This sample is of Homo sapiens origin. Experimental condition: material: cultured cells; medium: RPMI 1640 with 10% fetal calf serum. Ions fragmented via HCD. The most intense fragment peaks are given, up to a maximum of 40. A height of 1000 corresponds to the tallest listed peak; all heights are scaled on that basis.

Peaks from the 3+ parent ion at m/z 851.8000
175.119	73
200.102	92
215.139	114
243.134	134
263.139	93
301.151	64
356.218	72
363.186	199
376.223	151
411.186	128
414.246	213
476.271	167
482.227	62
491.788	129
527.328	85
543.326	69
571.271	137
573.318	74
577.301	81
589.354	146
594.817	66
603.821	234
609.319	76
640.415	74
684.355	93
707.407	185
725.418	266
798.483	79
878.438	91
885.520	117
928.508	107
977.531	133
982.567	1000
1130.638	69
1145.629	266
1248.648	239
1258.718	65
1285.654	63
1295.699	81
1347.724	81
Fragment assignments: 175.12 (y1); 200.10 (b2); 215.14 (internal-TL); 301.15 (b3); 414.25 (y4); 482.23 (b5-17); 491.79 (y10^2); 527.33 (y5); 571.27 (internal-PTETAA); 573.32 (y11^2); 640.42 (y6); 707.41 (b7-18); 725.42 (b7); 798.48 (y8); 885.52 (y9); 982.57 (y10); 1145.63 (y11); 1258.72 (y12)
Possible identities:
1. QATPTLIPTETAALYPSSALLPAAR | confident
PTMs: none | Chemical formula: C115H189N29O36 | Bonds covered: 12 of 24 | Protein match: Epithelial splicing regulatory protein 2 (ESRP2, Q9H6T0) | Residues: 591-615 | Protein's organism: Homo sapiens | Neutral mass: 2552.378 Da | Order not shown by the fragments: Q1-A2, P4-I7, P8-A13, S18-A19, P22-A24